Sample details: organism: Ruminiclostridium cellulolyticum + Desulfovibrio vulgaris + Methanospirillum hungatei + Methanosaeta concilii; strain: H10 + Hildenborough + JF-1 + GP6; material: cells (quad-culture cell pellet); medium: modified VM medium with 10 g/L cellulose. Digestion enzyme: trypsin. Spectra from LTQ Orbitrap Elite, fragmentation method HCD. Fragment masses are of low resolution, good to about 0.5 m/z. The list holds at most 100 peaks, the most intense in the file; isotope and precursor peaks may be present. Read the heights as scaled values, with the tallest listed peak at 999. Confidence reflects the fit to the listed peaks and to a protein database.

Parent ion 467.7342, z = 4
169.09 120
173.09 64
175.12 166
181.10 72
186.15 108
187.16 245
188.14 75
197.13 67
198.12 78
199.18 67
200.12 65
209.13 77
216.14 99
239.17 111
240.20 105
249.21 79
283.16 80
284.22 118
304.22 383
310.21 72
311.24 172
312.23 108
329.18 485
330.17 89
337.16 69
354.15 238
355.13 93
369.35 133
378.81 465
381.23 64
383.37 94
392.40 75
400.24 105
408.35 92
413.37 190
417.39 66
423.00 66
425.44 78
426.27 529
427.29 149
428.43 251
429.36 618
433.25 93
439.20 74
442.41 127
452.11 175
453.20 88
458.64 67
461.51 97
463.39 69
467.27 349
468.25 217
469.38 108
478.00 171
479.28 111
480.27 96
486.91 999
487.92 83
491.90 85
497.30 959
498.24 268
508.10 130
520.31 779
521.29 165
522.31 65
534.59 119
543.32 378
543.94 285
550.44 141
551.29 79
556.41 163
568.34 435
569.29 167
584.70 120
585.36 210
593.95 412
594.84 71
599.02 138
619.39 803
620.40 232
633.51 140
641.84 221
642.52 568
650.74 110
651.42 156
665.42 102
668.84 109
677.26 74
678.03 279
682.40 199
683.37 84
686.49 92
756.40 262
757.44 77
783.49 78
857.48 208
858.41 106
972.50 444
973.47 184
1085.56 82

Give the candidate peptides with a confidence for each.
KAEPAANTIDTHVSEER (0.99)

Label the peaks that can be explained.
{"175.12": "y1 +R", "304.22": "y2 +E", "433.25": "y3 +E", "520.31": "y4 +S", "619.39": "y5 +V", "310.21": "y5 2+", "756.40": "y6 +H", "378.81": "y6 2+", "857.48": "y7 +T", "429.36": "y7 2+", "972.50": "y8 +D", "486.91": "y8 2+", "1085.56": "y9 +I", "543.32": "y9 2+", "593.95": "y10 2+ +T", "686.49": "y12 2+ +AN", "329.18": "b3 +KAE", "426.27": "b4 +P", "497.30": "b5 +A", "249.21": "b5 2+", "568.34": "b6 +A", "682.40": "b7 +N", "783.49": "b8 +T", "392.40": "b8 2+", "311.24": "b3-H2O", "383.37": "b8-H2O 2+", "479.28": "b5-H2O or b14 3+", "463.39": "precursor-H2O 4+", "427.29": "b4 M+1", "498.24": "b5 M+1", "521.29": "y4 M+1", "569.29": "b6 M+1", "620.40": "y5 M+1", "683.37": "b7 M+1", "757.44": "y6 M+1", "858.41": "y7 M+1", "973.47": "y8 M+1"}

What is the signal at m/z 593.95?
The ion at m/z 593.95 is y10 2+, corresponding to the last 10 residues (TIDTHVSEER), charge 2+.

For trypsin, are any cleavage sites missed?
Yes; the enzyme missed 1, after K1.

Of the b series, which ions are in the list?
b3, b4, b5, b6, b7 and b8.

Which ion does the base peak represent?
It is y8 2+ at m/z 486.91: the last 8 residues (DTHVSEER), charge 2+.